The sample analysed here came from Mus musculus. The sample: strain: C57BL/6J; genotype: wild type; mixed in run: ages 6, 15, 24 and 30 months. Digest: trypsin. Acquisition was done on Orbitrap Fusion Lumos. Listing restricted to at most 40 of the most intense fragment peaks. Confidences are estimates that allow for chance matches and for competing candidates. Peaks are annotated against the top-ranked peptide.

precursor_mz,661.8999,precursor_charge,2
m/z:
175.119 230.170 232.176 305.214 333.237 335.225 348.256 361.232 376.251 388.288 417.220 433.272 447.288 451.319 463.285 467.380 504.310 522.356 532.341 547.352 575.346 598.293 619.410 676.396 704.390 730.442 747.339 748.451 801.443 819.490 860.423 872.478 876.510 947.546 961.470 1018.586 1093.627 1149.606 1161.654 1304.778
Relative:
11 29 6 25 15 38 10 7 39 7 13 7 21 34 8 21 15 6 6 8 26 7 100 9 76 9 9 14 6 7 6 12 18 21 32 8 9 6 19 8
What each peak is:
mz,ion
451.32,y1+ +K[+304.2071]
522.36,y2+ +A
619.41,y3+ +P
748.45,y4+ +E
819.49,y5+ +A
876.51,y6+ +G
947.55,y7+ +A
376.25,b1+ +[+304.2071]-A
447.29,b2+ +A
504.31,b3+ +G
575.35,b4+ +A
704.39,b5+ +E
801.44,b6+ +P
872.48,b7+ +A
730.44,y4-H2O+
348.26,a1+
547.35,a4+
676.40,a5+
305.21,tag ion
Proposed peptide: [+304.2071]-AAGAEPAK[+304.2071] 99%
Mods: a TMTpro tag on the N-terminus and a TMTpro tag on K8
Monoisotopic mass: 1321.7851 Da
Error: +0.1 ppm
Share of listed intensity explained: 63%
Backbone bonds with an ion: 7 of 7
Measured neutral mass: 1321.785 Da
Residues whose order the peaks leave open: none